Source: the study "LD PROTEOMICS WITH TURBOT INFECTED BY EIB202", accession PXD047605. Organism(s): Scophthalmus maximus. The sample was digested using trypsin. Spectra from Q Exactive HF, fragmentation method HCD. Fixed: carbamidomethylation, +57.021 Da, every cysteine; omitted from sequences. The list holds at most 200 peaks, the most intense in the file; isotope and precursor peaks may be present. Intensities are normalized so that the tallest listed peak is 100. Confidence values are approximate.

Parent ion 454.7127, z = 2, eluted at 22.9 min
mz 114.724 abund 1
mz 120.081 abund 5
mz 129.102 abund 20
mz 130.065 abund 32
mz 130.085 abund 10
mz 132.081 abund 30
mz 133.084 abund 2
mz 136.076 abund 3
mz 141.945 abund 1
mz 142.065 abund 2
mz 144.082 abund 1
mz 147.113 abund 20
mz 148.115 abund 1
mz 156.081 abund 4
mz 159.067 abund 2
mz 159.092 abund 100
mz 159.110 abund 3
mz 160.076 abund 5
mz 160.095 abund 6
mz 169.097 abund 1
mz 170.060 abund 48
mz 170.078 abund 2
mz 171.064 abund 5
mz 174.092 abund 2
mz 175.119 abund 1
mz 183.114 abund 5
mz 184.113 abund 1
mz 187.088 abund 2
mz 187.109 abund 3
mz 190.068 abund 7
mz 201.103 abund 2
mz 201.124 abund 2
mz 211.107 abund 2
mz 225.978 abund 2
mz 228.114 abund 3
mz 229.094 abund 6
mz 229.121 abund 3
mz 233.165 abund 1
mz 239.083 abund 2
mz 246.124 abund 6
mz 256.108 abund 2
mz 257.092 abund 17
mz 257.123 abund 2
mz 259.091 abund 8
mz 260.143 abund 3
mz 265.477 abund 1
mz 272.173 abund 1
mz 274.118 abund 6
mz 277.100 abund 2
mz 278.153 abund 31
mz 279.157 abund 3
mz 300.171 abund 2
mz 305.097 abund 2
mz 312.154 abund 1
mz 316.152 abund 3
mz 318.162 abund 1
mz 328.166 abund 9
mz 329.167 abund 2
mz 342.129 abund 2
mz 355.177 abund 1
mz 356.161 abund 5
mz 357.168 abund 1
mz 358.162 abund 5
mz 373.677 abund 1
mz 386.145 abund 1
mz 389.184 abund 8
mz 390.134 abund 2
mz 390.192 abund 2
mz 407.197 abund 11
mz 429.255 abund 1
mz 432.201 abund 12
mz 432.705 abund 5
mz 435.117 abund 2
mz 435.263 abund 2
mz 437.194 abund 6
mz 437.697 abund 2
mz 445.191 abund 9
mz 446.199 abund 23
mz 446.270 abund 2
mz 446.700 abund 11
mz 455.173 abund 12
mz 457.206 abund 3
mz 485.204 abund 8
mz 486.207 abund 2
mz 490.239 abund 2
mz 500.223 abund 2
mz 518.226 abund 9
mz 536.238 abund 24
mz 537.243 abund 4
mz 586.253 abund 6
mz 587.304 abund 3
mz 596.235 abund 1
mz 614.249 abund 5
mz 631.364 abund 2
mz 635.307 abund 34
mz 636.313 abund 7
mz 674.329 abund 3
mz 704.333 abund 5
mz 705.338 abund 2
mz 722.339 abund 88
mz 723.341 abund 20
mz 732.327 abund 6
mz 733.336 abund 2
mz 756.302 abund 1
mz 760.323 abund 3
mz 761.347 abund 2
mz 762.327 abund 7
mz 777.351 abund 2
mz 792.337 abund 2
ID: WSVEEMK
Conf.: confident
Close rivals: nothing close
Formula: C40H61N9O13S; Monoisotopic mass: 907.4110 Da; Mass error: -0.1 ppm; Bond coverage: 6 of 6; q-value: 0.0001; Order taken from the database: none
Peak assignments: 147.11 y1, 278.15 y2, 407.20 y3, 536.24 y4, 635.31 y5, 722.34 y6, 274.12 b2, 129.10 y1-H2O, 130.09 y1-NH3, 260.14 y2-H2O, 389.18 y3-H2O, 518.23 y4-H2O, 704.33 y6-H2O, 256.11 b2-H2O, 355.18 b3-H2O, 246.12 a2, 446.20 parent-NH3++, 169.10 internal SV-H2O, 187.11 internal SV, 259.09 internal EE, 316.15 internal SVE, 358.16 internal VEE, 390.13 internal EEM, 445.19 internal SVEE, 159.09 immonium W, 148.12 y1 13C, 160.10 immonium W 13C, 279.16 y2 13C, 390.19 y3-H2O 13C, 446.70 parent-NH3++ 13C, 537.24 y4 13C, 636.31 y5 13C, 705.34 y6-H2O 13C, 723.34 y6 13C